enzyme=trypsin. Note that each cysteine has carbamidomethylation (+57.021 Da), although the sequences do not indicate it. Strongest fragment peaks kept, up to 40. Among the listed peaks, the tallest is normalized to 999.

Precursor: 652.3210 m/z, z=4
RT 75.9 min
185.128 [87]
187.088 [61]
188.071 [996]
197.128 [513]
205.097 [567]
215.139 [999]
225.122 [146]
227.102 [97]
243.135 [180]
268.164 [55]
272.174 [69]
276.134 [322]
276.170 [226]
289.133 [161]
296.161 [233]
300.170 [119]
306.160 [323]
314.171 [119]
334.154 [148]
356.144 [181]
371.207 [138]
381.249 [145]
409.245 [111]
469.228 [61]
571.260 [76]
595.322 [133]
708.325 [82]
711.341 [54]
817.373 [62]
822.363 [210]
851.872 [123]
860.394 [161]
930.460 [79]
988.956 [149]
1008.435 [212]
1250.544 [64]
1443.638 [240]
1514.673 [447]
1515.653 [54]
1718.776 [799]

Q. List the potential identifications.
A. EIALWFKPEELNQWNHHSAAW (prob. 0.99)

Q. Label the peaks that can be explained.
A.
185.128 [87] [int. IA]
187.088 [61] [y1-18]
188.071 [996] [unassigned]
197.128 [513] [unassigned]
205.097 [567] [y1]
215.139 [999] [a2]
225.122 [146] [b2-18]
227.102 [97] [int. PE]
243.135 [180] [b2]
268.164 [55] [unassigned]
272.174 [69] [int. LW-28]
276.134 [322] [y2]
276.170 [226] [int. FK]
289.133 [161] [unassigned]
296.161 [233] [b3-18]
300.170 [119] [int. LW]
306.160 [323] [int. WF-28]
314.171 [119] [b3]
334.154 [148] [int. WF]
356.144 [181] [int. PEE]
371.207 [138] [int. ALW]
381.249 [145] [unassigned]
409.245 [111] [b4-18]
469.228 [61] [int. PEEL]
571.260 [76] [y5]
595.322 [133] [b5-18]
708.325 [82] [y6]
711.341 [54] [unassigned]
817.373 [62] [unassigned]
822.363 [210] [y7]
851.872 [123] [unassigned]
860.394 [161] [unassigned]
930.460 [79] [unassigned]
988.956 [149] [y16-17^2]
1008.435 [212] [y8]
1250.544 [64] [y10]
1443.638 [240] [unassigned]
1514.673 [447] [unassigned]
1515.653 [54] [unassigned]
1718.776 [799] [y14]

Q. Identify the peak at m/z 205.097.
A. m/z 205.097 is y1: the last residue (W), charge 1+.

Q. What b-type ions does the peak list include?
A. b2 and b3.